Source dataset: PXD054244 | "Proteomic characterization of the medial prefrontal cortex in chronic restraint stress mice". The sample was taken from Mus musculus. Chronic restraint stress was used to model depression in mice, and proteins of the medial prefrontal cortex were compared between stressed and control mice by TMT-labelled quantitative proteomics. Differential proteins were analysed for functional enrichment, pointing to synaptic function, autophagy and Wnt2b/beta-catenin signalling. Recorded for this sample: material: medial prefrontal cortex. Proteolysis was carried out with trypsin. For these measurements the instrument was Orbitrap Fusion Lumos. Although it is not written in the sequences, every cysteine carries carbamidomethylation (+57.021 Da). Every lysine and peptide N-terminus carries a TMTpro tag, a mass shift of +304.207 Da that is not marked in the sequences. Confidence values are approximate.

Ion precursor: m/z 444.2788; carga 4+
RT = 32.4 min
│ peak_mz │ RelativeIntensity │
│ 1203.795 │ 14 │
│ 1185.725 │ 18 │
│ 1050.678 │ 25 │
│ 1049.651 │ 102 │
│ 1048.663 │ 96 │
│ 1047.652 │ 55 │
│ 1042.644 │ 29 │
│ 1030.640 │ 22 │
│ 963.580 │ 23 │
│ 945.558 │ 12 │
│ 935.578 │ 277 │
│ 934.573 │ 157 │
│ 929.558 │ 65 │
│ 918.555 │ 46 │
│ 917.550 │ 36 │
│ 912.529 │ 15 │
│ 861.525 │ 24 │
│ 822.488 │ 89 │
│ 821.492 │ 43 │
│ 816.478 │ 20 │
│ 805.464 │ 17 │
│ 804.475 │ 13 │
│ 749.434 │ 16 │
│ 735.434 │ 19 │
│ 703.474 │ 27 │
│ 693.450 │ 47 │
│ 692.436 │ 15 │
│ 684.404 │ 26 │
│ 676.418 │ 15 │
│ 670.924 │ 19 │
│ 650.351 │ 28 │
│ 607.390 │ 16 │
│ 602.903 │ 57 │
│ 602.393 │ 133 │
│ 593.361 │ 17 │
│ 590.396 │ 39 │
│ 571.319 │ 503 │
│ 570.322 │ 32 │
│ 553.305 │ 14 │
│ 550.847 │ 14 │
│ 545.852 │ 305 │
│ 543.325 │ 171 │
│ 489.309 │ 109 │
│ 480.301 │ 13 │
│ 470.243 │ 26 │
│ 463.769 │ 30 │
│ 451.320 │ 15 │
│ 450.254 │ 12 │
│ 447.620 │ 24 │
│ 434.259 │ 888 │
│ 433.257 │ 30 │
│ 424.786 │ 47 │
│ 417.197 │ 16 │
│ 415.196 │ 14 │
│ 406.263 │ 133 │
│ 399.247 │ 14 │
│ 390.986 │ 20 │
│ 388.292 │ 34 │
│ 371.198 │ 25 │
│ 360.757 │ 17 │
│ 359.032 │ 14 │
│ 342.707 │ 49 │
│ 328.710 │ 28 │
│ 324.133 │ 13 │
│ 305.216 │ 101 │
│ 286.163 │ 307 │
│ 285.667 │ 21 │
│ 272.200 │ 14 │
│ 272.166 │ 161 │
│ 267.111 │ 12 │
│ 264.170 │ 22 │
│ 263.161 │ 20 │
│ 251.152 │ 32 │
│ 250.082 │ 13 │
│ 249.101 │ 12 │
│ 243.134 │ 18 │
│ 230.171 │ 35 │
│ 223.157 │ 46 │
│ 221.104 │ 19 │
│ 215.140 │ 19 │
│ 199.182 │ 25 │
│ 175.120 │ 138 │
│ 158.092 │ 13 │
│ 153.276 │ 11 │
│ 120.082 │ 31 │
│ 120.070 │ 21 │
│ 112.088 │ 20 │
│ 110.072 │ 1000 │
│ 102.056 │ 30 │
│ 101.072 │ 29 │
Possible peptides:
#1 EHILEQLKR: firm, 99%
Elemental formula: C67[13C]14H138N18[15N]4O21 | Monoisotopic mass: 1773.0758 Da | Error: +5.8 ppm | Matched intensity: 66% | Cleavages seen: 7 of 8 | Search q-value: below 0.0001
Assignments:
101.07  imm. Q
102.06  imm. E
110.07  imm. H
112.09  imm. R-NH3
158.09  y1-NH3
175.12  y1
215.14  int LE-CO
223.16  int HI-CO
243.13  int LE
251.15  int HI
286.16  b2++
305.22  tag ion
342.71  b3++
360.76  y3++
399.25  b4++
406.26  a1
424.79  y4++
434.26  b1
447.62  y8+++
463.77  b5++
480.30  y5-H2O++
489.31  y5++
543.33  a2
545.85  y6++
553.31  b2-H2O
571.32  b2
590.40  y2-NH3
602.39  y7++
670.92  y8++
684.40  b3